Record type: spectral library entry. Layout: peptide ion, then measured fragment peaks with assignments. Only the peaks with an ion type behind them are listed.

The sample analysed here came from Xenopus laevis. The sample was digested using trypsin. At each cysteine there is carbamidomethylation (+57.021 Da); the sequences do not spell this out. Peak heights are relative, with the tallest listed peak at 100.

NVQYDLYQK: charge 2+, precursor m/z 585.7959
84.084 8 immonium K-NH3
86.097 12 immonium L/I
88.040 12 immonium D
101.071 8 immonium Q
129.102 8 y1-H2O
136.076 21 immonium Y
186.123 100 a2
214.120 15 b2
257.160 12 y2-H2O
258.142 21 y2-NH3
275.176 13 y2
279.100 8 internal-YD
292.136 12 internal-QY
438.238 28 y3
551.320 14 y4
666.343 10 y5
829.431 17 y6
940.446 16 y7-NH3
957.481 21 y7
Probability: 99%